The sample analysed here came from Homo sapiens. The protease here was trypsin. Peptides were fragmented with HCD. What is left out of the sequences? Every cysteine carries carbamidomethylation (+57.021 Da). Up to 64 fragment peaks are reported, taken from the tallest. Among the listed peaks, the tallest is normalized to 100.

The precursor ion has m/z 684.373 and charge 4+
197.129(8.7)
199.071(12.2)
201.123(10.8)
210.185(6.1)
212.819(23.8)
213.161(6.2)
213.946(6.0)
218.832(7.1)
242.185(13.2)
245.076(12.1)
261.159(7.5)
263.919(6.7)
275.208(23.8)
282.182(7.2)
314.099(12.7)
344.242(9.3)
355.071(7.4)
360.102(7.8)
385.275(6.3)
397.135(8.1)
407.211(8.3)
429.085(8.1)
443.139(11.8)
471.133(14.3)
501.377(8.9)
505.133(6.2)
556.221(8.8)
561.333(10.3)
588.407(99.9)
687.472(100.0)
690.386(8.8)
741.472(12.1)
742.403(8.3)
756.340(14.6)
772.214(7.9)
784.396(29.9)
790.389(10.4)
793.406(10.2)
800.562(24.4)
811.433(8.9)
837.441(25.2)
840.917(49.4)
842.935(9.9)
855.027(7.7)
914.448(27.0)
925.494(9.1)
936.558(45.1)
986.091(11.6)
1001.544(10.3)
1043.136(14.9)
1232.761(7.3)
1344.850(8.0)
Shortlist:
#1 (carb)-M(ox)TDDELVYNIHLAVNFLVSLLKK 90%
Modifications: carbamylation on the N-terminus and oxidation on M1; Calculated monoisotopic mass: 2733.4411 Da; Share of listed intensity explained: 47%; Cleavages seen: 9 of 22; Order not shown by the fragments: M1-L6, N9-H11, L12-F16
What each peak is: 201.123 int. SL, 213.161 int. LV, 242.185 int. LK, 245.076 int. DE, 261.159 int. FL, 275.208 y2+, 344.242 y6++, 360.102 int. DDE, 501.377 y4+, 588.407 y5+, 687.472 y6+, 800.562 y7+, 855.027 y15++, 936.558 y16++, 986.091 y17++, 1344.850 y12+